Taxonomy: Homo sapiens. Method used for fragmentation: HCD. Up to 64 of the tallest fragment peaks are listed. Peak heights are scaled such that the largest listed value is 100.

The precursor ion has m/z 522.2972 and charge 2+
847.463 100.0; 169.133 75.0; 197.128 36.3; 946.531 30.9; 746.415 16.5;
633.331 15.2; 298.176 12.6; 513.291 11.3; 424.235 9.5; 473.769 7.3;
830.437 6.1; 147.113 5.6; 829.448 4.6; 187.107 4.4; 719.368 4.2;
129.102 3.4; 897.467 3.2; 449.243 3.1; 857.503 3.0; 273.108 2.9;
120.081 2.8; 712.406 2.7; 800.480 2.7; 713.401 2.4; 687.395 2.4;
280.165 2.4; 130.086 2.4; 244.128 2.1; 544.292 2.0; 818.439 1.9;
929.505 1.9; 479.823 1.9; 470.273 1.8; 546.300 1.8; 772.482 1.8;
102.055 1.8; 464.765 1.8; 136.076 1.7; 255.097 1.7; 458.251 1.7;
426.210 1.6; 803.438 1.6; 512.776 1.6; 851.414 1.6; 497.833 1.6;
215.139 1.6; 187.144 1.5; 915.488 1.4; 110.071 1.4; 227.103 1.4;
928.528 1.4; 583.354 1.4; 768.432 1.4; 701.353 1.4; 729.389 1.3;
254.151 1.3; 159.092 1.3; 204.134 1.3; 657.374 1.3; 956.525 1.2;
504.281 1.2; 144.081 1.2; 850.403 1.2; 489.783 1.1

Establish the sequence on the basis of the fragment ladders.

The precursor m/z of 522.2972 at charge 2+ translates to a neutral mass of 1042.580 Da.

y series | from C-terminus | start H2O + H+ (19.018):
y1 147.113: +128.095 = K
y(n) 546.300: +399.187 = residues not identified by this step
y(n) 633.331: +87.031 = S
y(n) 746.415: +113.084 = L/I
y(n) 847.463: +101.048 = T
y(n) 946.531: +99.068 = V
MH+ - last y ion: 97.06 = P

Start at 1.007 (a proton) and follow the b series from the N-terminus:
b2 197.128: +196.121 = a gap (could be P + V, in either order)
b3 298.176: +101.048 = T
b(n) 768.432: +470.256 = residues not identified by this step
Last b ion to MH+ minus water: 257.14 = a gap (could be E + K, or R + T, in either order)

Between the cleavages of b 768.432 and y 546.300, by the precursor mass: 270.14 = a gap (could be N + R, in either order)
Between the cleavages of b 768.432 and y 147.113, by the precursor mass: 129.05 = E

Together the steps give PVTLS<gap 270.14>EK, with each open stretch written as its mass. I and L are not distinguished.

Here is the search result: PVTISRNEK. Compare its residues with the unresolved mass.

270.14 Da is RN, whose residues add up to 270.144.
Whole peptide: calculated 1042.577 Da, measured 1042.580.

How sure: 99%
Matched peaks: 102.06 [immonium E], 129.10 [y1-H2O], 130.09 [y1-NH3], 147.11 [y1], 169.13 [a2], 187.14 [internal TI-CO], 197.13 [b2], 215.14 [internal TI], 280.17 [b3-H2O], 298.18 [b3], 424.24 [y7 2+], 449.24 [b8 2+], 464.77 [y8-H2O 2+], 473.77 [y8 2+], 513.29 [parent-H2O 2+], 546.30 [y4], 633.33 [y5], 729.39 [y6-NH3], 746.42 [y6], 768.43 [b7], 829.45 [y7-H2O], 830.44 [y7-NH3], 847.46 [y7], 928.53 [y8-H2O], 929.51 [y8-NH3], 946.53 [y8]